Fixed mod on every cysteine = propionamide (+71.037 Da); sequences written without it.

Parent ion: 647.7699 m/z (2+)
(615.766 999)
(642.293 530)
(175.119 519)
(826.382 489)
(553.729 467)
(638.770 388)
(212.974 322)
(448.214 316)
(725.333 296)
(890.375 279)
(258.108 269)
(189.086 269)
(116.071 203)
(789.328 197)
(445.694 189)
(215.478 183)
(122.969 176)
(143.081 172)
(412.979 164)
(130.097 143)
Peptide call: STSETM[Oxidation]GHSADR (prob. 99%)
Chemical formula: C48H79N17O23S | Source protein: Trifunctional enzyme subunit beta, mitochondrial (HADHB, O46629) | Specificity: one end was not made by the enzyme | Order taken from the database: S1-T2, S3-E4, G7-H8, S9-D11
Ion assignments:
175.119	y1
189.086	b2
258.108	b3-H2O
445.694	y8(2+)
448.214	y4
553.729	y10(2+)
615.766	precursor-CH4SO(2+)
642.293	y6
725.333	y7-CH4SO
789.328	y7
826.382	y8-CH4SO
890.375	y8

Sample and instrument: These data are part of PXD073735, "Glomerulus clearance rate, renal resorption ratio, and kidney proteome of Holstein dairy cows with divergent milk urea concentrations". The origin of the sample is Bos taurus. The sample: strain: German Holstein; material: kidney cortex and medulla; medium: total mixed ration, 15% crude protein. Protease for the digest: trypsin. Acquisition instrument: Q Exactive HF.